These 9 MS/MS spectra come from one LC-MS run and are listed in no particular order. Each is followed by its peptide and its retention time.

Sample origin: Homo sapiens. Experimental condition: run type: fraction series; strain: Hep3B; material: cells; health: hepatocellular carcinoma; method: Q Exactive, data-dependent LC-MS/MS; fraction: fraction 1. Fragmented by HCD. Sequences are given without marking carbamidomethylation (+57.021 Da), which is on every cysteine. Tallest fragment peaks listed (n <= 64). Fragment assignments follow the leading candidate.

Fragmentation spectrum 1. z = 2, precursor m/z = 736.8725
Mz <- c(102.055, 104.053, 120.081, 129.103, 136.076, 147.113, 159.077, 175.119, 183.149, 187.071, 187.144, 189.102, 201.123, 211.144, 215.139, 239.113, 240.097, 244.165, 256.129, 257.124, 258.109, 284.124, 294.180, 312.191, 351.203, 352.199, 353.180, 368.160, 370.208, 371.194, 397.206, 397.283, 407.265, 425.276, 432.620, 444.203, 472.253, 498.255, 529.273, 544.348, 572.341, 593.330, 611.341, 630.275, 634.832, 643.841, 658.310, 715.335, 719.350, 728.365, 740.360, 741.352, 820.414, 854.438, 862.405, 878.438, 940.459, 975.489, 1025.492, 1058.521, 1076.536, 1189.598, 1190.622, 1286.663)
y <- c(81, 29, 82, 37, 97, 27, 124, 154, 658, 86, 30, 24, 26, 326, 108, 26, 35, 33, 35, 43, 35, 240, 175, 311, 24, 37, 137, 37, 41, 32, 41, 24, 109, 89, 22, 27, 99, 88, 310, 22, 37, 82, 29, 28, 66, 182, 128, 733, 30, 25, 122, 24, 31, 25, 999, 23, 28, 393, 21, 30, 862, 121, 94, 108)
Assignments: 175.12 [y1 +R], 472.25 [y4 +PAE], 529.27 [y5 +G], 658.31 [y6 +E], 715.34 [y7 +G], 862.41 [y8 +F], 975.49 [y9 +L], 1076.54 [y10 +T], 1286.66 [y12 +PI], 643.84 [y12++], 187.07 [b2 +GE], 284.12 [b3 +P], 397.21 [b4 +I], 498.26 [b5 +T], 611.34 [b6 +L], 1058.52 [y10-H2O], 634.83 [y12-H2O++], 593.33 [b6-H2O], 159.08 [a2], 256.13 [a3], 728.37 [precursor-NH3++], 183.15 [internal-PI-CO], 187.14 [internal-IT-CO], 211.14 [internal-PI], 215.14 [internal-IT], 294.18 [internal-PIT-H2O], 312.19 [internal-PIT], 425.28 [internal-PITL], 572.34 [internal-PITLF], 102.06 [immonium E], 120.08 [immonium F]
Proposed sequence: GEPITLFGEGPAER (prob. 99%)
Eluted at 35.5 min

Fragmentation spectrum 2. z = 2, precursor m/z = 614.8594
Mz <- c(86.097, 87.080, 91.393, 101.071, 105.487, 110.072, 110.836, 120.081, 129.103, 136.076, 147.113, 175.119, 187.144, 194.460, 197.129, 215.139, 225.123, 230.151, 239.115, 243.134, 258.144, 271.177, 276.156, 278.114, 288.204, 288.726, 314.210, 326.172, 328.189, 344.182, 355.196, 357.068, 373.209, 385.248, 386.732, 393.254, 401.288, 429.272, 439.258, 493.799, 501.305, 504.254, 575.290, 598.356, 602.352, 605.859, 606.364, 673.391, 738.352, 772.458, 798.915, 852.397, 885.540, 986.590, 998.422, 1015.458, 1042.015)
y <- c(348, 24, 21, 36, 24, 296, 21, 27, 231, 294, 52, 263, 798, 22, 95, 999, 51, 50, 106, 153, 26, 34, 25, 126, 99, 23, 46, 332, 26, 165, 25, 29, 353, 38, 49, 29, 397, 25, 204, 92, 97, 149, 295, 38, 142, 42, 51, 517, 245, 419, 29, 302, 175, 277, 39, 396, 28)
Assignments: 147.11 [y1 +K], 276.16 [y2 +E], 373.21 [y3 +P], 501.31 [y4 +K], 602.35 [y5 +T], 673.39 [y6 +A], 772.46 [y7 +V], 386.73 [y7++], 885.54 [y8 +L], 986.59 [y9 +T], 493.80 [y9++], 243.13 [b2 +EI], 344.18 [b3 +T], 129.10 [y1-H2O], 258.14 [y2-H2O], 355.20 [y3-H2O], 225.12 [b2-H2O], 326.17 [b3-H2O], 439.26 [b4-H2O], 215.14 [a2], 605.86 [precursor-H2O++], 230.15 [internal-TK], 314.21 [internal-TLV], 385.25 [internal-TLVA], 86.10 [immonium L/I], 606.36 [precursor-H2O++ isotope]
Proposed sequence: EITLVATKPEK (prob. 99%)
Likely co-fragmented peptide: TLYNYASNQR (2+), giving 175.12 [y1], 504.25 [y4], 575.29 [y5], 738.35 [y6], 852.40 [y7], 1015.46 [y8]
Eluted at 17.9 min

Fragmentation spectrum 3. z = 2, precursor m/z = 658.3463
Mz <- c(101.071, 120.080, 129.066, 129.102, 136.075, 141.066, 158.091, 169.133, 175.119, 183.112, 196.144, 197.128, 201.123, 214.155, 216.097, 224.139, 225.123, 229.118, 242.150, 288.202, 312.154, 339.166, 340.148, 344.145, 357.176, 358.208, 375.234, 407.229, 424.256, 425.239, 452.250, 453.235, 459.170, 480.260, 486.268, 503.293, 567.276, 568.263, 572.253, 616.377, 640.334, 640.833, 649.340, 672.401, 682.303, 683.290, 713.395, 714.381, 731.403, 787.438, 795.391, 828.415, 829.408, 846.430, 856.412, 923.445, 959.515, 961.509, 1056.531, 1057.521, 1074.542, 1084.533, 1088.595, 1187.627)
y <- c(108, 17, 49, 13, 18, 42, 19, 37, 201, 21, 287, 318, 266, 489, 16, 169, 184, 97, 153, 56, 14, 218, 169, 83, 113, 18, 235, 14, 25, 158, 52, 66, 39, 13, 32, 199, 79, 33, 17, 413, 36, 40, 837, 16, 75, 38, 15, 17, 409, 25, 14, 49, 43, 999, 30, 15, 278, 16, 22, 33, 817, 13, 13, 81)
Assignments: 175.12 [y1 +R], 288.20 [y2 +I], 375.23 [y3 +S], 503.29 [y4 +Q], 616.38 [y5 +L], 731.40 [y6 +D], 846.43 [y7 +D], 959.52 [y8 +I], 480.26 [y8++], 1074.54 [y9 +D], 1187.63 [y10 +L], 242.15 [b2 +QL], 357.18 [b3 +D], 158.09 [y1-NH3], 358.21 [y3-NH3], 486.27 [y4-NH3], 713.40 [y6-H2O], 714.38 [y6-NH3], 828.42 [y7-H2O], 829.41 [y7-NH3], 1056.53 [y9-H2O], 1057.52 [y9-NH3], 224.14 [b2-H2O], 225.12 [b2-NH3], 339.17 [b3-H2O], 340.15 [b3-NH3], 452.25 [b4-H2O], 453.24 [b4-NH3], 567.28 [b5-H2O], 568.26 [b5-NH3], 682.30 [b6-H2O], 683.29 [b6-NH3], 795.39 [b7-H2O], 923.45 [b8-H2O], 101.07 [a1], 214.16 [a2], 649.34 [precursor-H2O++], 183.11 [internal-SI-H2O], 201.12 [internal-SI], 216.10 [internal-QS], 229.12 [internal-LD], 344.15 [internal-DID], 459.17 [internal-DIDD]
Proposed sequence: QLDIDDLQSIR (prob. 99%)
Eluted at 35.6 min

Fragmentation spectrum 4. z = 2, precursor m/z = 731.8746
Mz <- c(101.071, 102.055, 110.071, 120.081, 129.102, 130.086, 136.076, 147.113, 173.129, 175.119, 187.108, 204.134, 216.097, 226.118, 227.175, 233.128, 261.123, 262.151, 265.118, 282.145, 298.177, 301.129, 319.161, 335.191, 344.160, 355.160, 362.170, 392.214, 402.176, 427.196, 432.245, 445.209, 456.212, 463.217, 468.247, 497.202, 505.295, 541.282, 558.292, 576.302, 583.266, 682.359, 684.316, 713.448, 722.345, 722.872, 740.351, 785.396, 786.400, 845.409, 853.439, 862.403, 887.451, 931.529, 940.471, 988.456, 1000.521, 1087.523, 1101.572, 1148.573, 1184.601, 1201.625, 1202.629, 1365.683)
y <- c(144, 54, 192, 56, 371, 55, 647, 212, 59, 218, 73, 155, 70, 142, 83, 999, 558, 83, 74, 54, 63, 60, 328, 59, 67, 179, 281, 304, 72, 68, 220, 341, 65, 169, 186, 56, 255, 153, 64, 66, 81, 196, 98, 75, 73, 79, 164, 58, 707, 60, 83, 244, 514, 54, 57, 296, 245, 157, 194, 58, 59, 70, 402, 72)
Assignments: 147.11 [y1 +K], 204.13 [y2 +G], 319.16 [y3 +N(+0.98)], 432.25 [y4 +I], 786.40 [y7 +PQE], 887.45 [y8 +T], 1000.52 [y9 +I], 1101.57 [y10 +T], 1202.63 [y11 +T], 1365.68 [y12 +Y], 261.12 [b2 +PY], 362.17 [b3 +T], 463.22 [b4 +T], 576.30 [b5 +I], 129.10 [y1-H2O], 130.09 [y1-NH3], 187.11 [y2-NH3], 1184.60 [y11-H2O], 344.16 [b3-H2O], 445.21 [b4-H2O], 558.29 [b5-H2O], 233.13 [a2], 722.87 [precursor-H2O++], 226.12 [internal-PQ], 265.12 [internal-YT], 355.16 [internal-PQE], 456.21 [internal-TPQE], 468.25 [internal-PQEI], 101.07 [immonium Q], 102.06 [immonium E], 136.08 [immonium Y]
Proposed sequence: PYTTITPQEIN(+0.98)GK (prob. 99%)
Eluted at 24.6 min

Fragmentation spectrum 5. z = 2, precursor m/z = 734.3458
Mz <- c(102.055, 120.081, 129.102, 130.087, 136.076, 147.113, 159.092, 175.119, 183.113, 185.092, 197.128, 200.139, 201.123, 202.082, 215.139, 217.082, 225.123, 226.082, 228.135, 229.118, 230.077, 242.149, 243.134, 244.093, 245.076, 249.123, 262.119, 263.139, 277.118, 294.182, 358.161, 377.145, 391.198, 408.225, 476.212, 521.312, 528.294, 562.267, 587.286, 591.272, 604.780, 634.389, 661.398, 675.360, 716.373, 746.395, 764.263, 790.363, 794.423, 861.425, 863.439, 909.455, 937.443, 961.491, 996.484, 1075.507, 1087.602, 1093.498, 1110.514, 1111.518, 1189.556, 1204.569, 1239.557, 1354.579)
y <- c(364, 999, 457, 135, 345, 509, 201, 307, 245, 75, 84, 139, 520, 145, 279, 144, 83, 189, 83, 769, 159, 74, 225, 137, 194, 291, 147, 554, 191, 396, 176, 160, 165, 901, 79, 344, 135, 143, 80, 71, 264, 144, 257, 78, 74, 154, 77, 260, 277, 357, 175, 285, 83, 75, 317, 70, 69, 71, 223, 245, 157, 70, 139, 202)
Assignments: 147.11 [y1 +K], 294.18 [y2 +F], 408.23 [y3 +N], 521.31 [y4 +I], 634.39 [y5 +L], 794.42 [y6 +C], 909.46 [y7 +D], 996.48 [y8 +S], 1110.51 [y9 +N], 1239.56 [y10 +E], 1354.58 [y11 +D], 229.12 [b2 +LD], 358.16 [b3 +E], 129.10 [y1-H2O], 130.09 [y1-NH3], 391.20 [y3-NH3], 1093.50 [y9-NH3], 201.12 [a2], 200.14 [internal-IN-CO], 202.08 [internal-NS], 217.08 [internal-DE-CO], 226.08 [internal-EN-H2O], 228.14 [internal-IN], 244.09 [internal-EN], 245.08 [internal-DE], 262.12 [internal-NF], 102.06 [immonium E], 120.08 [immonium F], 1111.52 [y9 isotope]
Proposed sequence: LDENSDCLINFK (prob. 99%)
Eluted at 33.1 min

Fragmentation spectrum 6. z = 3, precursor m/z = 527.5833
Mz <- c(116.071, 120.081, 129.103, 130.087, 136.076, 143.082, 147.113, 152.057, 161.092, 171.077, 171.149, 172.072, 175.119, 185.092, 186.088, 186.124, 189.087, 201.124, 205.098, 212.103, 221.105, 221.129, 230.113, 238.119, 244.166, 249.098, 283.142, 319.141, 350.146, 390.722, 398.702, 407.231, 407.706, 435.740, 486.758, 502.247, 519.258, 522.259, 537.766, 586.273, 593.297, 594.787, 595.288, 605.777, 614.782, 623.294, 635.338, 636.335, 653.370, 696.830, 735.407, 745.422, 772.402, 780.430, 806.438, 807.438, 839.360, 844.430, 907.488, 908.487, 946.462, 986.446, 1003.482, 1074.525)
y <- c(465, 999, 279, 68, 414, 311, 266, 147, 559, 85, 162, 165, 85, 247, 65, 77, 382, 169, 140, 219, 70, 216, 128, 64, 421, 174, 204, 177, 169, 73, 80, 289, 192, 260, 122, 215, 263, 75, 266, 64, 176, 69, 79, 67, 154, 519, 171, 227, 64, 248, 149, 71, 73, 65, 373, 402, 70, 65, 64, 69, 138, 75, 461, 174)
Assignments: 147.11 [y1 +K], 244.17 [y2 +P], 407.23 [y3 +Y], 522.26 [y4 +D], 635.34 [y5 +L], 772.40 [y6 +H], 946.46 [y8 +SS], 1003.48 [y9 +G], 502.25 [y9++], 1074.53 [y10 +A], 537.77 [y10++], 594.79 [y11++ +N], 623.29 [y12++ +G], 696.83 [y13++ +F], 189.09 [b2 +ST], 129.10 [y1-H2O], 130.09 [y1-NH3], 986.45 [y9-NH3], 586.27 [y11-NH3++], 614.78 [y12-NH3++], 171.08 [b2-H2O], 161.09 [a2], 172.07 [internal-GN], 186.09 [internal-NA], 205.10 [internal-FG], 319.14 [internal-FGN], 120.08 [immonium F], 136.08 [immonium Y], 595.29 [y11++ isotope]
Proposed sequence: STFGNAGSSHLDYPK (prob. 99%)
Eluted at 20.3 min

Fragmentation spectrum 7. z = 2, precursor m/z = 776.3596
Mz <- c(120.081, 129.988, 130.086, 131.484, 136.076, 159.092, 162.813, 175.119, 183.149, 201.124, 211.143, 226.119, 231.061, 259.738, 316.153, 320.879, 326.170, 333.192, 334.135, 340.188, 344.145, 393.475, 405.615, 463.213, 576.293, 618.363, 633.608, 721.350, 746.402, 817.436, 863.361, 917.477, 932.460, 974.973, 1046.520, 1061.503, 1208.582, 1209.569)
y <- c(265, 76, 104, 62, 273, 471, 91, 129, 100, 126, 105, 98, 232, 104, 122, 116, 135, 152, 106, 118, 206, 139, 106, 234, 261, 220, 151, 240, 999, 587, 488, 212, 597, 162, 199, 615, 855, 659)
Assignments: 175.12 [y1 +R], 463.21 [y3 +CQ], 576.29 [y4 +L], 746.40 [y6 +GI], 817.44 [y7 +A], 932.46 [y8 +D], 1061.50 [y9 +E], 1208.58 [y10 +F], 231.06 [b2 +N(+0.98)D], 344.15 [b3 +I], 316.15 [a3], 120.08 [immonium F]
Proposed sequence: N(+0.98)DIFEDAGILCQR (prob. 99%)
Eluted at 43.8 min

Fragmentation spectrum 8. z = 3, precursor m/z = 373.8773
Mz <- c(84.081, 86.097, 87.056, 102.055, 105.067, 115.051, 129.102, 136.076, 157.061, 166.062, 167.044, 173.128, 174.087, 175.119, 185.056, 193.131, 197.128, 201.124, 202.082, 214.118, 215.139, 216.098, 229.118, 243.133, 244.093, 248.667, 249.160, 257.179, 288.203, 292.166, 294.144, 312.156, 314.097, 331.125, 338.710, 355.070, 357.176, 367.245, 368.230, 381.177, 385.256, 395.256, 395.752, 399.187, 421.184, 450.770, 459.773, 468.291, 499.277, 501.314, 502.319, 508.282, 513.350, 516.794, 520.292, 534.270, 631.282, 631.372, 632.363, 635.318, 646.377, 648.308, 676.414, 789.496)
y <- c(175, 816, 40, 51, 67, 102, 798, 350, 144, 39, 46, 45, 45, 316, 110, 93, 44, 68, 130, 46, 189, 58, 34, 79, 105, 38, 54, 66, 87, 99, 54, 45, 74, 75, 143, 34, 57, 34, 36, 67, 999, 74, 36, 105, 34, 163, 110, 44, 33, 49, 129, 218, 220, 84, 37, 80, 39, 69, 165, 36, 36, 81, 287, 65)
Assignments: 175.12 [y1 +R], 288.20 [y2 +L], 385.26 [y3 +P], 193.13 [y3++], 513.35 [y4 +K], 257.18 [y4++], 676.41 [y5 +Y], 338.71 [y5++], 789.50 [y6 +L], 395.26 [y6++], 459.77 [y7++ +E], 516.79 [y8++ +N], 202.08 [b2 +SN], 331.13 [b3 +E], 367.25 [y3-H2O], 368.23 [y3-NH3], 248.67 [y4-NH3++], 450.77 [y7-H2O++], 508.28 [y8-NH3++], 185.06 [b2-NH3], 314.10 [b3-NH3], 174.09 [a2], 215.14 [internal-EL-CO], 216.10 [internal-NE-CO], 243.13 [internal-EL], 244.09 [internal-NE], 292.17 [internal-YK], 357.18 [internal-NEL], 84.08 [immonium K-NH3], 86.10 [immonium L/I], 87.06 [immonium N], 102.06 [immonium E], 136.08 [immonium Y]
Proposed sequence: SNELYKPLR (prob. 99%)
Eluted at 17.3 min

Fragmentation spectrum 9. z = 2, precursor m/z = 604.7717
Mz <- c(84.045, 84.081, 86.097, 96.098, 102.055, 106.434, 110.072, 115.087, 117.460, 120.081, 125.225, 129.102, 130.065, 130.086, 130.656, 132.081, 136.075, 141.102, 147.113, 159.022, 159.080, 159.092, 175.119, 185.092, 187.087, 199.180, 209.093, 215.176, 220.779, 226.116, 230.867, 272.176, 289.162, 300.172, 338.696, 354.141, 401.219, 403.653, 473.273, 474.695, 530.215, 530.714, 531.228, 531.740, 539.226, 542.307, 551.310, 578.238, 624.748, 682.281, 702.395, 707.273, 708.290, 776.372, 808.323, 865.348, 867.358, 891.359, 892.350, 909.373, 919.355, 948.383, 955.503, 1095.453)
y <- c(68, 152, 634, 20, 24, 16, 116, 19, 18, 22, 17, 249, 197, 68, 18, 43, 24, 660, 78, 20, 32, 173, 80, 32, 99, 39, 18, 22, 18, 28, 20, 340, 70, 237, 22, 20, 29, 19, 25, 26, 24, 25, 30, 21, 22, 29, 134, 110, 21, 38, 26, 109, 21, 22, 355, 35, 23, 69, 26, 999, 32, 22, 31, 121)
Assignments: 175.12 [y1 +R], 289.16 [y2 +N], 578.24 [y4 +CE], 707.27 [y5 +E], 354.14 [y5++], 808.32 [y6 +T], 909.37 [y7 +T], 1095.45 [y8 +W], 300.17 [b2 +IW], 401.22 [b3 +T], 891.36 [y7-H2O], 892.35 [y7-NH3], 539.23 [y8-H2O++], 272.18 [a2], 84.05 [immonium E-H2O], 86.10 [immonium L/I], 102.06 [immonium E], 159.09 [immonium W]
Proposed sequence: IWTTECENR (prob. 99%)
Eluted at 17.0 min